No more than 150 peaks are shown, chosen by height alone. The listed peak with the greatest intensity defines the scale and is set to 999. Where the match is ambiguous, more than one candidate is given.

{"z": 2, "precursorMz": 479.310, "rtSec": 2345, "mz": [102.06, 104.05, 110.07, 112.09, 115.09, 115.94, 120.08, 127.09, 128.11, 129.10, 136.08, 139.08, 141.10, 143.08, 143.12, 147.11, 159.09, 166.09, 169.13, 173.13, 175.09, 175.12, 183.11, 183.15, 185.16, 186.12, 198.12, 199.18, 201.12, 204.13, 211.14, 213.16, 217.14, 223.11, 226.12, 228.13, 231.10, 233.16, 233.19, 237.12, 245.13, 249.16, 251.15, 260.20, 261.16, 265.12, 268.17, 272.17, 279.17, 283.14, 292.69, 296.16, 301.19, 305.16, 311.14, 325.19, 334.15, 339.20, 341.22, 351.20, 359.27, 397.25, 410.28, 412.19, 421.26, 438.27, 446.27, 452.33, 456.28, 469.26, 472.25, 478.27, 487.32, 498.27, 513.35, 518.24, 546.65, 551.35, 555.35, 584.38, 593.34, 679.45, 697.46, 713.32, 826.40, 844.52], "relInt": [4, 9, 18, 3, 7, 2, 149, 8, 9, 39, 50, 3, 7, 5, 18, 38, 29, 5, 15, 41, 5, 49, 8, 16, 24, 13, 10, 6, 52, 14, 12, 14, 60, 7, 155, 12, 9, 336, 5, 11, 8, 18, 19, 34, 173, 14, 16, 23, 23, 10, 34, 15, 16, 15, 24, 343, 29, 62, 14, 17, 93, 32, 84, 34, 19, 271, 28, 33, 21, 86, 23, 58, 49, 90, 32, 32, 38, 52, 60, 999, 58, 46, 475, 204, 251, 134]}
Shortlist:
  LFLPQVIK, 0.99
Mods: none
Chemical formula: C48H80N10O10
Calculated mass: 956.6059 Da
Explained intensity: 64%
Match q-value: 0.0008
Source protein: Methionine synthase (PPAR00522_LOCUS3576, A0A7S0UST1)
Location: 137-144
Explained peaks:
- 147.11: y1
- 260.20: y2
- 359.27: y3
- 487.32: y4
- 584.38: y5
- 292.69: y5²⁺
- 697.46: y6
- 844.52: y7
- 261.16: b2
- 129.10: y1-H2O
- 233.16: a2
- 183.15: int(LP-CO)
- 185.16: int(VI-CO)
- 198.12: int(PQ-CO)
- 211.14: int(LP)
- 213.16: int(VI)
- 226.12: int(PQ)
- 228.13: int(QV)
- 325.19: int(PQV)
- 339.20: int(LPQ)
- 341.22: int(QVI)
- 438.27: int(LPQV)
- 120.08: imm(F)

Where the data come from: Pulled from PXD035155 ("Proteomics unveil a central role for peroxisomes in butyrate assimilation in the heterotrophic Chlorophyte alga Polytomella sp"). The sample under study is from Polytomella sp. SAG 198.80. Sample conditions: strain: SAG 198.80; material: cells; medium: HBP medium with butyrate (1 gC/L); time: exponential growth phase. For digestion, trypsin was used. The mass spectrometer used for acquisition was Q Exactive HF.